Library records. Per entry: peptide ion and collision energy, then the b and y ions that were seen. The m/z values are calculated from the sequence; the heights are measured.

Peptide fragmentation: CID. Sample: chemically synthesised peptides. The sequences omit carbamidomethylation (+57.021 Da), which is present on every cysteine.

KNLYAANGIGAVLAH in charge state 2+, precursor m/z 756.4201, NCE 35
-----
• 227.11, 14 y(2)
• 243.15, 4 b(2)
• 340.20, 23 y(3)
• 340.71, 3 y(7)^2
• 356.23, 8 b(3)
• 388.21, 4 b(7)^2
• 416.72, 12 b(8)^2
• 439.27, 12 y(4)
• 461.76, 5 y(10)^2
• 473.26, 2 b(9)^2
• 497.28, 2 y(11)^2
• 501.77, 7 b(10)^2
• 510.30, 15 y(5)
• 519.29, 13 b(4)
• 537.29, 6 b(11)^2
• 567.32, 41 y(6)
• 578.81, 10 y(12)^2
• 586.82, 10 b(12)^2
• 590.33, 22 b(5)
• 635.35, 3 y(13)^2
• 643.37, 21 b(13)^2
• 661.37, 25 b(6)
• 678.89, 4 b(14)^2
• 680.41, 8 y(7)
• 692.37, 13 y(14)^2
• 737.43, 39 y(8)
• 775.41, 7 b(7)
• 832.43, 10 b(8)
• 851.47, 42 y(9)
• 922.51, 60 y(10)
• 945.52, 33 b(9)
• 993.55, 54 y(11)
• 1002.54, 7 b(10)
• 1073.57, 15 b(11)
• 1156.61, 37 y(12)
• 1172.64, 34 b(12)
• 1269.69, 27 y(13)
• 1285.73, 32 b(13)
• 1356.76, 100 b(14)
• 1383.74, 26 y(14)
-----

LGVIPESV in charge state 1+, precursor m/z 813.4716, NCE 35
-----
• 270.18, 2 b(3)
• 383.27, 2 b(4)
• 431.21, 100 y(4)
• 544.30, 7 y(5)
• 609.36, 6 b(6)
• 696.39, 9 b(7)
-----

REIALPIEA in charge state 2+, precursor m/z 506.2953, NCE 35
-----
• 219.10, 6 y(2)
• 340.71, 22 b(6)^2
• 397.25, 10 b(7)^2
• 399.24, 1 b(3)
• 429.23, 78 y(4)
• 461.77, 100 b(8)^2
• 470.27, 4 b(4)
• 542.32, 3 y(5)
• 583.36, 95 b(5)
• 793.49, 29 b(7)
• 922.54, 1 b(8)
-----

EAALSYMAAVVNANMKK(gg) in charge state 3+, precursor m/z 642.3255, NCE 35
-----
• 201.09, 2 b(2)
• 261.16, 3 y(1)
• 272.12, 2 b(3)
• 385.21, 1 b(4)
• 389.25, 2 y(2)
• 410.21, 1 y(6)^2
• 459.74, 4 y(7)^2
• 472.24, 1 b(5)
• 509.28, 3 y(8)^2
• 520.29, 2 y(3)
• 544.80, 4 y(9)^2
• 580.32, 8 y(10)^2
• 634.33, 4 y(4)
• 705.37, 2 y(5)
• 727.37, 86 y(12)^2
• 770.88, 100 y(13)^2
• 819.41, 6 y(6)
• 827.43, 19 y(14)^2
• 832.91, 2 b(16)^2
• 862.94, 16 y(15)^2
• 918.48, 3 y(7)
-----